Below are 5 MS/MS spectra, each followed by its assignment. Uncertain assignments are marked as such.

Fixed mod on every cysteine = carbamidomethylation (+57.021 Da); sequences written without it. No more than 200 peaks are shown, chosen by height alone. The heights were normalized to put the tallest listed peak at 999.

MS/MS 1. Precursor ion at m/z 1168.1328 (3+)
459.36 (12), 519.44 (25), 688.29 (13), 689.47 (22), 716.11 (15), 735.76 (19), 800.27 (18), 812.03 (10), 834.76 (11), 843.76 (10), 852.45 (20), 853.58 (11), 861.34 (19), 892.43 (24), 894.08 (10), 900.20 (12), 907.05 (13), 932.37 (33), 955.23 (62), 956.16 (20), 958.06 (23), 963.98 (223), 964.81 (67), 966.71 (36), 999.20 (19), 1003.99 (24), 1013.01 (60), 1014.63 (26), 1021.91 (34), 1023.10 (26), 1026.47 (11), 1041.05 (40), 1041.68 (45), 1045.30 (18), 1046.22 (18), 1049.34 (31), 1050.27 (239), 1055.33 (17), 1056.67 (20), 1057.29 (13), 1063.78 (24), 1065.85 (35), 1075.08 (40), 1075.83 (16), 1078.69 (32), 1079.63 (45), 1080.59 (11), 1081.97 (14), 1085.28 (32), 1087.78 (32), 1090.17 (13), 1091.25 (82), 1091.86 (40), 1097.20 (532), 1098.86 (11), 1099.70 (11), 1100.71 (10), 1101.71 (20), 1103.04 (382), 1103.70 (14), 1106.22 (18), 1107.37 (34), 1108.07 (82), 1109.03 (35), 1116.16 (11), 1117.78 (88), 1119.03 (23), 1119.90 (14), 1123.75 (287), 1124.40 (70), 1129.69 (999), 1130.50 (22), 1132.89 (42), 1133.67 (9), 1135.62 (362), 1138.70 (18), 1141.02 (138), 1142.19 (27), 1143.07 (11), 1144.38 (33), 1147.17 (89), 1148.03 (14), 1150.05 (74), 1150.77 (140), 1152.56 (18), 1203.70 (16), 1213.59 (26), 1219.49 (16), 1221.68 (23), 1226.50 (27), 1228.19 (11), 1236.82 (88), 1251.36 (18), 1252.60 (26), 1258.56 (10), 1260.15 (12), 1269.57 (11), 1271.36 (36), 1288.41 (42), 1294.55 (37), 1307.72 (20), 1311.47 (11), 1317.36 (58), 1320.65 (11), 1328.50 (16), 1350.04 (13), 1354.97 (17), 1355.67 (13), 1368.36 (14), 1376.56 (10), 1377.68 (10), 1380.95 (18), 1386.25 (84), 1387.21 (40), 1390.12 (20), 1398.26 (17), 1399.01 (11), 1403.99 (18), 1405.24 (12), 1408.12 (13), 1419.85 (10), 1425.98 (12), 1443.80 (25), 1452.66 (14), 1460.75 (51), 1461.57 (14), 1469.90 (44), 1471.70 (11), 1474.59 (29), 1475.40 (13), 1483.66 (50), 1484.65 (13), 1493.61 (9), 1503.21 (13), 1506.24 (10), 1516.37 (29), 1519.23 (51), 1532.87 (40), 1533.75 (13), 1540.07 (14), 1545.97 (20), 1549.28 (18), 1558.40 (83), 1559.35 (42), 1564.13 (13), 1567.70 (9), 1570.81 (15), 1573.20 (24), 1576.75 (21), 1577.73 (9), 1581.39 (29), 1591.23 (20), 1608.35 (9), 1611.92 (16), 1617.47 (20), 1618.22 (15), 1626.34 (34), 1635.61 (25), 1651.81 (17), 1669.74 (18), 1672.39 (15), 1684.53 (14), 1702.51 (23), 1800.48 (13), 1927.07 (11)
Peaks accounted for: 519.44 y5, 689.47 y7, 852.45 y8, 1079.63 y10, 1226.50 y11, 963.98 y18^2, 1050.27 y20^2, 1236.82 y23^2, 1271.36 b10-H2O, 1386.25 b11-H2O, 1558.40 b13-H2O, 1129.69 b20-H2O^2, 1443.80 b26-H3PO4^2, 1135.62 precursor-H3PO4^3, 853.58 y8 isotope, 1080.59 y10 isotope, 1559.35 b13-H2O isotope
Peptide candidates:
1. EIS(+79.97)HDS(+79.97)SDEEDGDGGKNTNEM(+15.99)LNYGLTIASK 45%
2. EIS(+79.97)HDSS(+79.97)DEEDGDGGKNTNEM(+15.99)LNYGLTIASK 35%
3. EISHDS(+79.97)S(+79.97)DEEDGDGGKNTNEM(+15.99)LNYGLTIASK 20%

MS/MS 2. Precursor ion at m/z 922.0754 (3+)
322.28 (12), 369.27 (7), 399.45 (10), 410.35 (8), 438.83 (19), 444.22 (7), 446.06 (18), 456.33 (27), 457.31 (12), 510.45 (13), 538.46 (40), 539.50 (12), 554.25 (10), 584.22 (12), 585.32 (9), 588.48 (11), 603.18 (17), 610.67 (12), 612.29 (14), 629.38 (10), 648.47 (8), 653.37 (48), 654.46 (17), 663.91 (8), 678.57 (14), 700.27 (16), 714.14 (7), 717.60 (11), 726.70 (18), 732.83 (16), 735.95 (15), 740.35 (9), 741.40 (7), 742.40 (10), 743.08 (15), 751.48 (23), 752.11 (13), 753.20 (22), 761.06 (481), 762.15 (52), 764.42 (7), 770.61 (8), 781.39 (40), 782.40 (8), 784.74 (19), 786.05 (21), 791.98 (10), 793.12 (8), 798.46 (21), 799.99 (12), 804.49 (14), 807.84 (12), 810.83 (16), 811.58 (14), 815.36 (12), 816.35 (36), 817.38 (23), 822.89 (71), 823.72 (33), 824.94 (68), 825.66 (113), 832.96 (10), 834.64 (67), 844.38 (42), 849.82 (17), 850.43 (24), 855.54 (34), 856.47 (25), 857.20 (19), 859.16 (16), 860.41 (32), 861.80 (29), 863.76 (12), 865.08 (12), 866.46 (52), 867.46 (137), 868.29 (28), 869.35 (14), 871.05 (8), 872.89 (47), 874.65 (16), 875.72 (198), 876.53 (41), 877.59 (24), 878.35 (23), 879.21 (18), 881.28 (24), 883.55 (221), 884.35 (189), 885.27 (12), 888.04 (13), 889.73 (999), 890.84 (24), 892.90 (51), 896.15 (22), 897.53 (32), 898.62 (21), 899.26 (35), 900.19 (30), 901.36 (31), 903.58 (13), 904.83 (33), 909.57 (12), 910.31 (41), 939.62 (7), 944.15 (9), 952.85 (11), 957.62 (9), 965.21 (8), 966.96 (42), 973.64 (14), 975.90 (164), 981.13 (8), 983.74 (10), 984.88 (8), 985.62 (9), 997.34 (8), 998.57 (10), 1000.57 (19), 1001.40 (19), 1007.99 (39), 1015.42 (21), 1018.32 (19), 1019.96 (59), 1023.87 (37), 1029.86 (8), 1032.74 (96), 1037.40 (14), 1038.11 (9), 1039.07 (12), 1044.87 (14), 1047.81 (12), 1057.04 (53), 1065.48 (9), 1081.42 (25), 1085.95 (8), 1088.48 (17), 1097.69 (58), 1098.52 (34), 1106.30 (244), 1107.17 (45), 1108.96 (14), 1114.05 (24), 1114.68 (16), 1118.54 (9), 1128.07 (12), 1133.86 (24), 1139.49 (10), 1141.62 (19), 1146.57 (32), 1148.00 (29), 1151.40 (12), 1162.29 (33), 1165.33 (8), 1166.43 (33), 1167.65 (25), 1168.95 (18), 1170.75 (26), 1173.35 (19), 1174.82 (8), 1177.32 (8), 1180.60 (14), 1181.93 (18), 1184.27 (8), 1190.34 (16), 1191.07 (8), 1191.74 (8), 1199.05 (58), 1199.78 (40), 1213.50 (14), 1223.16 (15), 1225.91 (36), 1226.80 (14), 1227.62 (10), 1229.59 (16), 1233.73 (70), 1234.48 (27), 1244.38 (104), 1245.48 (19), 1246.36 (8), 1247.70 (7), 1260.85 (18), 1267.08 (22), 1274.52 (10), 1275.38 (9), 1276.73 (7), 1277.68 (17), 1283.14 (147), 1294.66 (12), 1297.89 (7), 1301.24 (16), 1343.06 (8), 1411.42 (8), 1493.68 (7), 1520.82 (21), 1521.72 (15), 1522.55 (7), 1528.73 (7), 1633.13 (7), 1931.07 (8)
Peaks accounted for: 538.46 y4, 653.37 y5, 781.39 y6, 1166.43 y9, 1520.82 y12, 761.06 y12^2, 824.94 y13^2, 875.72 y14^2, 975.90 y16^2, 1032.74 y17^2, 1106.30 y18^2, 1170.75 y19^2, 1199.05 y20^2, 1015.42 b9, 1244.38 b11, 1114.05 b19^2, 1233.73 y21-H3PO4^2, 456.33 b5-H3PO4, 1146.57 b11-H3PO4, 889.73 precursor-H3PO4^3, 539.50 y4 isotope, 654.46 y5 isotope, 782.40 y6 isotope, 1245.48 b11 isotope, 1521.72 y12 isotope
Peptide candidates:
1. SIS(+79.97)GEFNSLTKPEQEQQQDSERF 65%
2. S(+79.97)ISGEFNSLTKPEQEQQQDSERF 35%
Source protein: Anoctamin-like protein At1g73020 (At1g73020, A0MFS9)

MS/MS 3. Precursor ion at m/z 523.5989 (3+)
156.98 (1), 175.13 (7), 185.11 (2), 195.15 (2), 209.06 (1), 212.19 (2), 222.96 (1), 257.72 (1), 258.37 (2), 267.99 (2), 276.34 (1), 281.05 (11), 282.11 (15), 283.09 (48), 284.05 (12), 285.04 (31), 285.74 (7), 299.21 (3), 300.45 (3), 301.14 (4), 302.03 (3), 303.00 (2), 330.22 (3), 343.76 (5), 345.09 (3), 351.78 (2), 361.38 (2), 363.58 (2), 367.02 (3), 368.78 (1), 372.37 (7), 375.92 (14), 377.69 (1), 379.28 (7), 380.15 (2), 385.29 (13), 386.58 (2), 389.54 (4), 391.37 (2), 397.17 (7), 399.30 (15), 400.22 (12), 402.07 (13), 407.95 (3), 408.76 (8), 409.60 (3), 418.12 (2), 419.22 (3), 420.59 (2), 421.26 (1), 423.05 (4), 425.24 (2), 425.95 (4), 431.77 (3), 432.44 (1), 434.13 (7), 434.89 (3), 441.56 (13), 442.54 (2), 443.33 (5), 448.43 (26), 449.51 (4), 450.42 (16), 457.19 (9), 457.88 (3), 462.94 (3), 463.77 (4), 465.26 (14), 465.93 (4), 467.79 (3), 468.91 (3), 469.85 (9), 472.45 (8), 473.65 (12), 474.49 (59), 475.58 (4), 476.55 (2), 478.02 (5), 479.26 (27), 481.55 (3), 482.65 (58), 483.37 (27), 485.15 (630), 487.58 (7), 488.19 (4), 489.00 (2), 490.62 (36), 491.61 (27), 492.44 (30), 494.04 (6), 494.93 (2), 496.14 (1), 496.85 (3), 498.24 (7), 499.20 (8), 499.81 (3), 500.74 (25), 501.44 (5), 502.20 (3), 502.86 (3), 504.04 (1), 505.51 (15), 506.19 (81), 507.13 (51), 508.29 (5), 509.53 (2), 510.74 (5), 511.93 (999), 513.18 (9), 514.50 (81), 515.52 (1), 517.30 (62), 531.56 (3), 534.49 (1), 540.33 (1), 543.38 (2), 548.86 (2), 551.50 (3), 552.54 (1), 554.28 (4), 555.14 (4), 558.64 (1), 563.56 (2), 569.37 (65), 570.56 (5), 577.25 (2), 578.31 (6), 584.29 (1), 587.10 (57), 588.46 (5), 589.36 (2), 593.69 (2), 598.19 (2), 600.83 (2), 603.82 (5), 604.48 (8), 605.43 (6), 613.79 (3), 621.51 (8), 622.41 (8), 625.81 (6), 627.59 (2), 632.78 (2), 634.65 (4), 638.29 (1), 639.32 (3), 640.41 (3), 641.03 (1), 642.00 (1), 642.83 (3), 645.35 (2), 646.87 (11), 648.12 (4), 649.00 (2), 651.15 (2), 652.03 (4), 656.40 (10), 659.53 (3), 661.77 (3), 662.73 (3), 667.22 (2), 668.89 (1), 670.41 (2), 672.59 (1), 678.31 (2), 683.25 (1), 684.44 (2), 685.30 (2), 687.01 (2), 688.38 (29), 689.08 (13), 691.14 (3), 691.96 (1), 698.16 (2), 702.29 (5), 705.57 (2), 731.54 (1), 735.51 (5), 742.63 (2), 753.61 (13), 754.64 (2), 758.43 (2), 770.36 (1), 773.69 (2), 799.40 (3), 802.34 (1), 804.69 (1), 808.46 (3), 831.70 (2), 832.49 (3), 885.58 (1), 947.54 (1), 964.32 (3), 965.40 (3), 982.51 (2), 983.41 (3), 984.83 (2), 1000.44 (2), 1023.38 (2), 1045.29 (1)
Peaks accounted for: 569.37 y5, 285.04 y5^2, 474.49 y9^2, 587.10 y11^2, 570.56 y5 isotope
Peptide candidates:
1. QTS(+79.97)PKPPPSPSPLR 80%
2. QT(+79.97)SPKPPPSPSPLR 10%
Source protein: UDP-glucuronic acid decarboxylase 5 (UXS5, Q9SN95)

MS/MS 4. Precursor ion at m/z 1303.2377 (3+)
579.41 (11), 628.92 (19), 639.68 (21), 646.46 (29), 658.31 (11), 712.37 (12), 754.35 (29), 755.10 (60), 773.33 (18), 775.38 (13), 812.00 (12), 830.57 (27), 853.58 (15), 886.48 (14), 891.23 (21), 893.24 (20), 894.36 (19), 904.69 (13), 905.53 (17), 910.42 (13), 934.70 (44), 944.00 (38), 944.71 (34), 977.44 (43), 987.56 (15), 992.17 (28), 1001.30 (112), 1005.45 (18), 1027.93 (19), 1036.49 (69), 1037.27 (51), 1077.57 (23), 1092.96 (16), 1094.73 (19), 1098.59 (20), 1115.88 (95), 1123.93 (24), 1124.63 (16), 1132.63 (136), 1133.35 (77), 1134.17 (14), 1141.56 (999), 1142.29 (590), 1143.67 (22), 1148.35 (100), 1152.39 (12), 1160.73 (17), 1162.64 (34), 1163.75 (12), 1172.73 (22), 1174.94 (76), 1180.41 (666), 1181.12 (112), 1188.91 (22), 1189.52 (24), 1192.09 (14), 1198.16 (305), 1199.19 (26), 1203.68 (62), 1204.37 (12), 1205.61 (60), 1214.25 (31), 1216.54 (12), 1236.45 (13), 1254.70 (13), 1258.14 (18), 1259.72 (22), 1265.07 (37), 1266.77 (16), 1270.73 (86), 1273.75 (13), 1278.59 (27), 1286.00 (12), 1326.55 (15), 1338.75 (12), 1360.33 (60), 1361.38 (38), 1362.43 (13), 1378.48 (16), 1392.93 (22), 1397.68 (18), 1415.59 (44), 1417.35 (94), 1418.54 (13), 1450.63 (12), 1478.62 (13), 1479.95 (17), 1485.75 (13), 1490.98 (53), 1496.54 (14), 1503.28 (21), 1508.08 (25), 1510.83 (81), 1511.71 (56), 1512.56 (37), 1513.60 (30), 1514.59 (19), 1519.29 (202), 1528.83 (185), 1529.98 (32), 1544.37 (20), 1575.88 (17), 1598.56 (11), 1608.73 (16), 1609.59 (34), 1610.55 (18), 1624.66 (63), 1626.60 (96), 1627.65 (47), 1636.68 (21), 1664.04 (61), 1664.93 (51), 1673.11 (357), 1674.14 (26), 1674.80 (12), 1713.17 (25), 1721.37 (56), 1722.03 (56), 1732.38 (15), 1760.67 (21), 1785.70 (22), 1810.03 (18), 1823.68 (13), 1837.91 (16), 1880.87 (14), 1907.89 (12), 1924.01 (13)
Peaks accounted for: 646.46 y5, 1162.64 y9, 754.35 y12^2, 1785.70 y14, 944.00 y15^2, 1001.30 y16^2, 1036.49 y17^2, 1141.56 y19^2, 1198.16 y20^2, 1360.33 y23^2, 1417.35 y24^2, 1519.29 y26^2, 1673.11 y29^2, 1115.88 y29^3, 1721.37 y30^2, 1148.35 y30^3, 1180.41 y31^3, 1189.52 b11, 1626.60 b15, 1143.67 b21^2, 1132.63 y19-H2O^2, 977.44 b10-H3PO4, 1205.61 b12-H3PO4, 1415.59 b14-H3PO4, 1528.83 b15-H3PO4, 1924.01 b19-H3PO4, 1270.73 precursor-H3PO4^3, 1163.75 y9 isotope, 1529.98 b15-H3PO4 isotope, 1627.65 b15 isotope
Peptide candidates:
1. SDS(+79.97)PPPPLGFNNPLLPLANTYDDDDEEEENEQKK 90%
2. S(+79.97)DSPPPPLGFNNPLLPLANTYDDDDEEEENEQKK 10%
Molecular formula: C165H248N41O67P
Stretches of unproven order: S1-S3, P6-L8, G9-F10, N12-L14, P16-L17, N30-K34

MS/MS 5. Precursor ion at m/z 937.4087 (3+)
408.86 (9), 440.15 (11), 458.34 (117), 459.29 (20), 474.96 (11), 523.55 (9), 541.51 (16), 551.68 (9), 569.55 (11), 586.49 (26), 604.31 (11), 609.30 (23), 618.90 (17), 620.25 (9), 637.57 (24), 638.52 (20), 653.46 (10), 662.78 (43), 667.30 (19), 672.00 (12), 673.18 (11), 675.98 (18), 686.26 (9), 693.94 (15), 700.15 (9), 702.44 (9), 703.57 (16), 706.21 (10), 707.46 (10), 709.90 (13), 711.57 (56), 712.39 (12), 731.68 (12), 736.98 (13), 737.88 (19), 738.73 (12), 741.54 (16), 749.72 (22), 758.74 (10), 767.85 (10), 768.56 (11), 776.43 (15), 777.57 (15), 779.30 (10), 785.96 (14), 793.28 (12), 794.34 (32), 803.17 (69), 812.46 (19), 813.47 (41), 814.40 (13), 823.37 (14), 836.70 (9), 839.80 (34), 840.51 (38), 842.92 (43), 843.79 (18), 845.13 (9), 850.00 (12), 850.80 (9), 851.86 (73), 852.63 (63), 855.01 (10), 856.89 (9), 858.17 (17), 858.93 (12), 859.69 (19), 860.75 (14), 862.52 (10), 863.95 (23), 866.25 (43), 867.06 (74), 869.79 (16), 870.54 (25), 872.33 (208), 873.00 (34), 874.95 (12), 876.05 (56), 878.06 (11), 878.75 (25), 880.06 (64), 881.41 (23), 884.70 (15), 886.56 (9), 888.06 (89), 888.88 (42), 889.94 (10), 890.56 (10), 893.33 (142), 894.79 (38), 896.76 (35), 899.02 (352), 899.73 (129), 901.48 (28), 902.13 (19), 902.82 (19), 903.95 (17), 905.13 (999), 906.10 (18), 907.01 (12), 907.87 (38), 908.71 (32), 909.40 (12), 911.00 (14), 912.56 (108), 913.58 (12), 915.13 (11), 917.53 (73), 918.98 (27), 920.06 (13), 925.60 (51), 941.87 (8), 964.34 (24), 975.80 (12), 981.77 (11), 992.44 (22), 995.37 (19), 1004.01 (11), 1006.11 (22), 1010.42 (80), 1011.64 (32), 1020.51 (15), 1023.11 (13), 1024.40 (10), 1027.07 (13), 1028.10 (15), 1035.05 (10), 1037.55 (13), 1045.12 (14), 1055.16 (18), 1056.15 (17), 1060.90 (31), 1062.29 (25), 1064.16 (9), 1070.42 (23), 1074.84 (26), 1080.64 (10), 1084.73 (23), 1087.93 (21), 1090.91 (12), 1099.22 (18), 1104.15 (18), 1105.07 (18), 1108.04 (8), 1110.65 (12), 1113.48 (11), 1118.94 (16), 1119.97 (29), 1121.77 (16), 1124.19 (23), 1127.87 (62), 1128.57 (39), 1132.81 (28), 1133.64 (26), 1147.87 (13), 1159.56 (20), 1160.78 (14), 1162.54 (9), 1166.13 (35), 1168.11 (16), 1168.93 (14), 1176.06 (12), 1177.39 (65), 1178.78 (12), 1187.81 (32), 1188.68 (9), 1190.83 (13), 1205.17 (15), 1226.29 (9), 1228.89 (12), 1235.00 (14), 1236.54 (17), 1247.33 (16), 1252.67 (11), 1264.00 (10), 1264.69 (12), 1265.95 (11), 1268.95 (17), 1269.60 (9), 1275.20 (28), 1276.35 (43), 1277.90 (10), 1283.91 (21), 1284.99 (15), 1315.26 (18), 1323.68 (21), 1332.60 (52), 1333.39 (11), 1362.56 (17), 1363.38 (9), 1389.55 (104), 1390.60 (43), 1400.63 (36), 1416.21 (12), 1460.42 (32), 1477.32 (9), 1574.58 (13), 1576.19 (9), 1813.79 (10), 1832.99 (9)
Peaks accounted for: 458.34 y4, 586.49 y5, 711.57 y13^2, 1132.81 y21^2, 899.02 y25^3, 840.51 b8, 1276.35 b12, 1389.55 b13, 1275.20 b24^2, 881.41 y8-H3PO4, 893.33 y25-H2O^3, 1010.42 b10-H3PO4, 1127.87 b22-H3PO4^2, 1283.91 b25-H3PO4^2, 905.13 precursor-H3PO4^3, 459.29 y4 isotope, 1390.60 b13 isotope
Peptide candidates:
1. DAACEGHVTS(+79.97)PAIANGSLS(+79.97)PEKPVDK 50%
2. DAACEGHVTS(+79.97)PAIANGS(+79.97)LSPEKPVDK 30%
3. DAACEGHVT(+79.97)SPAIANGSLS(+79.97)PEKPVDK 10%
4. DAACEGHVT(+79.97)SPAIANGS(+79.97)LSPEKPVDK 5%

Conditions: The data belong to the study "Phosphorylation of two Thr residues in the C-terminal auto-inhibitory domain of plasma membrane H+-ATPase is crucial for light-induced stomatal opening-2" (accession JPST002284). This sample is of Arabidopsis thaliana origin. Guard cell protoplasts, TCA precipitation, urea lysis, reduction/alkylation, Lys-C/trypsin digestion, HAMMOC titania phosphopeptide enrichment, nanoLC C18 (80 min gradient), LTQ-Orbitrap DDA. Protein cleavage by trypsin. Acquisition was done on LTQ Orbitrap. Low-resolution MS/MS; allow 0.5 m/z on fragment masses.